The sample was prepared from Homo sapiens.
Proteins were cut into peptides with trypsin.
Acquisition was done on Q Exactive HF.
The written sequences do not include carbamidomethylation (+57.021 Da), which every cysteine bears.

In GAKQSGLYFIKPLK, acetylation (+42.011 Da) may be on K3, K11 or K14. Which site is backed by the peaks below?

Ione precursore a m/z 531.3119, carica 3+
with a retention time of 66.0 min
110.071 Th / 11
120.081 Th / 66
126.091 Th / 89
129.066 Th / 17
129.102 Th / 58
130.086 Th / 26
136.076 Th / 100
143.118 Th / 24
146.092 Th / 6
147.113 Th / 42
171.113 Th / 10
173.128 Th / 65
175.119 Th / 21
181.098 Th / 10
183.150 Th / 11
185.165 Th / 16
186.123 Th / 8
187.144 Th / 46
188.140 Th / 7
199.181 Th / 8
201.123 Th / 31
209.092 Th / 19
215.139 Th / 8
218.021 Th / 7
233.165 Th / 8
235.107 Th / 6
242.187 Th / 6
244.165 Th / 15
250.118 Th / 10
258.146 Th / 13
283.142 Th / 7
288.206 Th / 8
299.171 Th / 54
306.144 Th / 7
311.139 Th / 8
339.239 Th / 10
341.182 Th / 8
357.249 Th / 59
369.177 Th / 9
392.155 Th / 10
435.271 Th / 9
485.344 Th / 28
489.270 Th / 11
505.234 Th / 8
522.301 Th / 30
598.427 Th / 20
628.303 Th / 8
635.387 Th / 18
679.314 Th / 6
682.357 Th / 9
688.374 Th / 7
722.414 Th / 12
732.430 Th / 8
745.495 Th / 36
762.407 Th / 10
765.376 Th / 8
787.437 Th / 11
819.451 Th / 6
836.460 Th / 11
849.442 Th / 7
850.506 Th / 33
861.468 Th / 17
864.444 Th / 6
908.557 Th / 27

Modified at K3: GAK(ac)QSGLYFIKPLK. ion(s): b3 at 299.171, y4 at 485.344 and y6 at 745.495 | fits: K3 | does not fit: K11. Evidence: y1 at 147.113, b3 at 299.171 and y3 at 357.249. Fits K3. Does not fit K14.

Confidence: probable, 90%
What each peak is: {"120.081": "F immonium", "126.091": "K(ac)-NH3 immonium", "129.066": "b2", "129.102": "y1-H2O", "130.086": "y1-NH3", "136.076": "Y immonium", "143.118": "K(ac) immonium", "147.113": "y1", "242.187": "y2-H2O", "258.146": "SGL internal", "299.171": "b3", "339.239": "y3-H2O", "357.249": "y3", "485.344": "y4", "598.427": "y5", "732.430": "y12++", "745.495": "y6", "908.557": "y7"}